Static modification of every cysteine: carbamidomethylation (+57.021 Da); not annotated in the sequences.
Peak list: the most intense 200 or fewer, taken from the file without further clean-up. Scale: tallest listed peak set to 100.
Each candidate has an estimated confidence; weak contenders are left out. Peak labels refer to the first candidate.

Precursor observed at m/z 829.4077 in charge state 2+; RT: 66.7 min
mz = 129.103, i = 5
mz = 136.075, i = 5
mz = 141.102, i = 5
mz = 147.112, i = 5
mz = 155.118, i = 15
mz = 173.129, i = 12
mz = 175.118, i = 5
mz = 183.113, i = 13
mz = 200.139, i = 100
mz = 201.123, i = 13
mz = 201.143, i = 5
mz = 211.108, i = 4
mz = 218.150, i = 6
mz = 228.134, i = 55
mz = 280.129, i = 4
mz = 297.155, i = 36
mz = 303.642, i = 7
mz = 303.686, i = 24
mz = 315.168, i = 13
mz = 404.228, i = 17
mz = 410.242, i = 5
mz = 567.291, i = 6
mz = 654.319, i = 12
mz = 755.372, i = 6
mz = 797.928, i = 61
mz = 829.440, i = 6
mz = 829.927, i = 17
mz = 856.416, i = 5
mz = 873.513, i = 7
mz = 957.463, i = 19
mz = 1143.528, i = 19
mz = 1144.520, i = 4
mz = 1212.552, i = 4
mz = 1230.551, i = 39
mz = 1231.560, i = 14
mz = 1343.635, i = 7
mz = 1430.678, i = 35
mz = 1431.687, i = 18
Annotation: 147.112 y1 +K; 218.150 y2 +A; 404.228 y3 +W; 567.291 y4 +Y; 654.319 y5 +S; 755.372 y6 +T; 856.416 y7 +T; 957.463 y8 +T; 1143.528 y10 +GE; 1230.551 y11 +S; 1343.635 y12 +L; 1430.678 y13 +S; 228.134 b2 +NI; 315.168 b3 +S; 129.103 y1-H2O; 201.123 y2-NH3; 1212.552 y11-H2O; 211.108 b2-NH3; 297.155 b3-H2O; 410.242 b4-H2O; 200.139 a2; 136.075 imm. Y; 201.143 a2 isotope; 1231.560 y11 isotope; 1431.687 y13 isotope
Candidate: NISLSGETTTSYWAK, 0.99
Elemental formula: C73H112N18O26
Monoisotopic mass: 1656.7995 Da
Precursor mass error: +0.8 ppm
Intensity explained: 71%
Bond coverage: 12 of 14
From protein: Penicillin-binding protein PBP1B (pbp1b, A0AAX1K2I8)
Residues: 741-755
Species: Streptococcus mutans
Measured neutral mass: 1656.801 Da
Order not shown by the fragments: N1-I2, G6-E7

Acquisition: Sample origin: Streptococcus mutans serotype C. Sample details: material: cytoplasmic membrane; medium: Terleckyj defined medium; genotype: wild type. Protease: trypsin. Spectra from Q Exactive HF.